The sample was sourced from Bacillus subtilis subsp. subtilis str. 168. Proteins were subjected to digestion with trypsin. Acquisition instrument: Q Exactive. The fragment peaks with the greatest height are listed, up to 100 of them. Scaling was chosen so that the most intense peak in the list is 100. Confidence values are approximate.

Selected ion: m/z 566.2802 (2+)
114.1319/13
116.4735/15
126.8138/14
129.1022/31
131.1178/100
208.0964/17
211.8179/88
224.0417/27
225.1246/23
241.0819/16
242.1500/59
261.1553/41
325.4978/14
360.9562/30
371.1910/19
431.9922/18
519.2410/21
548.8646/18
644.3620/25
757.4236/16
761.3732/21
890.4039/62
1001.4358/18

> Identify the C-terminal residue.
That is lysine (K).

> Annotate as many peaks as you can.
| m/z | ion |
|---|---|
| 129.1022 | y1-18 |
| 225.1246 | b2-17 |
| 242.1500 | b2 |
| 261.1553 | y2 |
| 371.1910 | b3 |
| 519.2410 | y4 |
| 761.3732 | y6 |
| 890.4039 | y7 |
| 1001.4358 | y8-17 |

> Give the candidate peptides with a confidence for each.
LQELEEENK (confidence 99%)